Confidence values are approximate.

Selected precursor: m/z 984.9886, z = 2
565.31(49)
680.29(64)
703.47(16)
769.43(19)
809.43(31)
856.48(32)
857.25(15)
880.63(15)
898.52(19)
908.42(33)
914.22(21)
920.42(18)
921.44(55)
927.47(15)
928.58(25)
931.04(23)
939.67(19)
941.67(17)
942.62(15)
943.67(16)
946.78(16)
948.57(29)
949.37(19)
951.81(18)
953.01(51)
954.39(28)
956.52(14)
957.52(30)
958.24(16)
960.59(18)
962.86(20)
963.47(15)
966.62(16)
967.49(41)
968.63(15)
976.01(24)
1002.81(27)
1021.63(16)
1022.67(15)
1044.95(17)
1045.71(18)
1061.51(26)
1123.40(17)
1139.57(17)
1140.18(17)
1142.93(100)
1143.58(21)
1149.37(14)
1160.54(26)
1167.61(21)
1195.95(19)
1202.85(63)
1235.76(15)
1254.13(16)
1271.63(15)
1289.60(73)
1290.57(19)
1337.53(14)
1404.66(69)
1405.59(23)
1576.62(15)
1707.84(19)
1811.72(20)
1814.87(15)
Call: (tmt)-YGDDEVTNTLQLESR [almost certain, 99%]
Precursor mass error: -0.6 ppm
Measured neutral mass: 1967.963 Da
Order not shown by the fragments: G2-D3, T9-L10, Q11-E13, S14-R15
Ion assignments:
b3	565.31
b4	680.29
b5	809.43
b6	908.42
y8	960.59
prec-H2O^2+	976.01
y9	1061.51
b8	1123.40
y10-NH3	1143.58
y10	1160.54
y11-H2O	1271.63
y11	1289.60
y11 isotope	1290.57
b10	1337.53
y12	1404.66
y12 isotope	1405.59
y14	1576.62
b13	1707.84

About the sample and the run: The sample is from Mus musculus. Digested with trypsin. The measurements used Orbitrap Fusion Lumos as the mass spectrometer and CID for fragmentation. Low-resolution MS/MS; allow 0.5 m/z on fragment masses.